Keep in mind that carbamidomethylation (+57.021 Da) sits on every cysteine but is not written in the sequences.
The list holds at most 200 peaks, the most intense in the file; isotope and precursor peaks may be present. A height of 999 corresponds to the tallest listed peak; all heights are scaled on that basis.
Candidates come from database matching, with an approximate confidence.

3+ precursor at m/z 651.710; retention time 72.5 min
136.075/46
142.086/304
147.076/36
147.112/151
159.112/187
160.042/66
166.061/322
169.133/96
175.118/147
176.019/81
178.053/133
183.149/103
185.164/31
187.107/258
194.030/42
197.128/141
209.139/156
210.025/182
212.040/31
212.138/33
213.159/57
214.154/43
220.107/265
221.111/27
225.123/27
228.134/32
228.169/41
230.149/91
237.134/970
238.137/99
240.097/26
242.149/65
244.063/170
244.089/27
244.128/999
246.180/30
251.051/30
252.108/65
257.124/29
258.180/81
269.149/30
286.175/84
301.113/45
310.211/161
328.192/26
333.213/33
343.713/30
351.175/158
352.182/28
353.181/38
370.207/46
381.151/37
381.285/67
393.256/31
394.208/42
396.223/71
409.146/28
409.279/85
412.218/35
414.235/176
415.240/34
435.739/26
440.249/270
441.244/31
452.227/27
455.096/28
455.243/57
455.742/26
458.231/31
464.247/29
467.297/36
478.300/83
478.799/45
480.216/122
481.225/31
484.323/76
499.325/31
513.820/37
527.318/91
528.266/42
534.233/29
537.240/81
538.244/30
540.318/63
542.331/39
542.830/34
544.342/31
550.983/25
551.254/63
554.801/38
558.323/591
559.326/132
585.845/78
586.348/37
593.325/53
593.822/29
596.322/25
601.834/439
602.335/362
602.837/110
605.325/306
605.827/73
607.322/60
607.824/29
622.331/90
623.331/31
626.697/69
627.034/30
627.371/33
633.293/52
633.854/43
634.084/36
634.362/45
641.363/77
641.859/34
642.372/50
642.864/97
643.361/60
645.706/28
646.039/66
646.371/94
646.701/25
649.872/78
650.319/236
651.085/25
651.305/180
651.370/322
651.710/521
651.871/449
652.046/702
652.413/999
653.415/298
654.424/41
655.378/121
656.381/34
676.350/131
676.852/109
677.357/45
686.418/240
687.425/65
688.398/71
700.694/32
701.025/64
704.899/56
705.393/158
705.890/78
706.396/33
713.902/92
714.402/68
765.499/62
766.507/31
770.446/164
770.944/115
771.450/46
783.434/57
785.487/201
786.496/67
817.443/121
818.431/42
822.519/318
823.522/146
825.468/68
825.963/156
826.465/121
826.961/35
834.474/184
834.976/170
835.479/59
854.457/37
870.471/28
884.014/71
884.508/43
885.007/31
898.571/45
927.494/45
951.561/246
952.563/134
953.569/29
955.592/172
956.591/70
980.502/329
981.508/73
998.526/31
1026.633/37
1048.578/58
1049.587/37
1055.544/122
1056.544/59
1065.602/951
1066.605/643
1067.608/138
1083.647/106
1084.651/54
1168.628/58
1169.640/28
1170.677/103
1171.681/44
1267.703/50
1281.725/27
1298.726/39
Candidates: no peptide assigned

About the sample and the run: The study's record names Homo sapiens and Mus musculus. The enzyme used for digestion was trypsin. Acquisition instrument: Q Exactive.